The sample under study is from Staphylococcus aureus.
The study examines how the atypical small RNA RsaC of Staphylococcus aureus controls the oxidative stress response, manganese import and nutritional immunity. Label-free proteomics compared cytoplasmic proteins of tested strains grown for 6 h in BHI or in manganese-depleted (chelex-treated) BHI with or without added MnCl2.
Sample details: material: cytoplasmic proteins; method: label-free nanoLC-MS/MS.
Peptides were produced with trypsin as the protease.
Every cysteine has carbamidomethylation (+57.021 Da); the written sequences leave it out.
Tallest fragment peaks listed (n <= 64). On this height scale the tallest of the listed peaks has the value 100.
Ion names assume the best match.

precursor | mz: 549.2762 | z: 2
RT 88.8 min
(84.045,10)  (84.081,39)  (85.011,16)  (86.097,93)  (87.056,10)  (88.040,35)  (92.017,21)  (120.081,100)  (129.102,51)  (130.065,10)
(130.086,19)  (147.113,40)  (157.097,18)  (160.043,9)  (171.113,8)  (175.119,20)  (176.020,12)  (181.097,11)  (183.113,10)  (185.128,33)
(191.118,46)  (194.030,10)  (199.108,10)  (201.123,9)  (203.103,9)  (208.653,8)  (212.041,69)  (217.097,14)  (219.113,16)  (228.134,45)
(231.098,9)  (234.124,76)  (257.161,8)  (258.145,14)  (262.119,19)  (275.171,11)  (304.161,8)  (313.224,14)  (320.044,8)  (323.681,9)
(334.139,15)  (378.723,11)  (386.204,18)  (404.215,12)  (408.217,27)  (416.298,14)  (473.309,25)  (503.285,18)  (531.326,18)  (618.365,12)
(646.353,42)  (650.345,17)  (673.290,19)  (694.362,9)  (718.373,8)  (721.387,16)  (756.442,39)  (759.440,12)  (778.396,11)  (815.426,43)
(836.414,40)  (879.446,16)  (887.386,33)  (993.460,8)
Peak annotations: 147.113: y(1) +K | 618.365: y(5) | 778.396: y(6) +C | 879.446: y(7) +T | 219.113: b(2) +AF | 129.102: y(1)-18 | 130.086: y(1)-17 | 191.118: a(2) | 84.045: imm. Q-17 | 84.081: imm. K-17 | 86.097: imm. L/I | 120.081: imm. F
Peptide: AFTCLQMVK - tentative, 50%; or AFTCIQMVK - tentative, 50%
Probably co-isolated: SNERGEVDIDDLKR (3+, m/z 549.28): 175.119: y(1) | 416.298: y(3) | 531.326: y(4) | 646.353: y(5) | 673.290: b(6) | 759.440: y(6) | 887.386: b(8)